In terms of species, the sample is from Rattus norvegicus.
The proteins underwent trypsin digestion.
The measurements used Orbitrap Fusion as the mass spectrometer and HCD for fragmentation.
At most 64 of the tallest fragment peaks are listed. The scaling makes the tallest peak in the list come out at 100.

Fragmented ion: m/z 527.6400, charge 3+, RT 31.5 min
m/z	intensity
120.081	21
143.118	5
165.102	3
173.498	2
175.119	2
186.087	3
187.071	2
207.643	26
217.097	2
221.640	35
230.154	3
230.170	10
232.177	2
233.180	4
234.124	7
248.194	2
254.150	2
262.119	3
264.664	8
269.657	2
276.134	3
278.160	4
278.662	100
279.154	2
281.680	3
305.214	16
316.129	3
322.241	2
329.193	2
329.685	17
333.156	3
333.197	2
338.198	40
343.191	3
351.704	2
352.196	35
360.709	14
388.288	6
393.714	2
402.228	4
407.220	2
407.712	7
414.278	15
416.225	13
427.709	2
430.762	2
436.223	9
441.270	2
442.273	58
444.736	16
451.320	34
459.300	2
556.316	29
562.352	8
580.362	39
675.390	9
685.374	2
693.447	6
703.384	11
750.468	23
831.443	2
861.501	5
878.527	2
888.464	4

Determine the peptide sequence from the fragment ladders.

In neutral form, the 3+ precursor at m/z 527.6400 has a mass of 1579.898 Da.

Reading from the C-terminal end, the y series starts at water plus a proton (19.018):
y1 451.320: +432.302 = K(+304.21)
y2 580.362: +129.042 = E
y3 693.447: +113.085 = L/I
y4 750.468: +57.021 = G
y5 878.527: +128.059 = Q
What remains between the final y ion and the whole peptide (MH+)? 702.38 = a gap that this step does not resolve

b series, read from the N-terminus, beginning at a proton (1.007):
b1 442.273: +441.266 = H with the terminal +304.21
b2 556.316: +114.043 = N
b3 703.384: +147.068 = F
b4 831.443: +128.059 = Q
b5 888.464: +57.021 = G
Delta (MH+ - H2O - last b): 674.43 = a gap that this step does not resolve

Record: peptide (+304.21)-HNFQGIEK(+304.21), matched; mass 1579.897 Da, calculated. Telling L from I takes more than these masses.

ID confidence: firm
Fragment ions: Imm-F (120.08), int QG (186.09), b1++ (221.64), int NF-CO (234.12), int NF (262.12), b2-H2O++ (269.66), int FQ (276.13), b2++ (278.66), y2-H2O++ (281.68), tag ion (305.21), int FQG (333.16), b3-H2O++ (343.19), b3++ (352.20), b4-H2O++ (407.22), b4-NH3++ (407.71), a1 (414.28), b4++ (416.23), y5-H2O++ (430.76), b5-NH3++ (436.22), b1 (442.27), b5++ (444.74), y1 (451.32), b2 (556.32), y2-H2O (562.35), y2 (580.36), a3 (675.39), b3-H2O (685.37), y3 (693.45), b3 (703.38), y4 (750.47), b4 (831.44), y5-NH3 (861.50), y5 (878.53), b5 (888.46)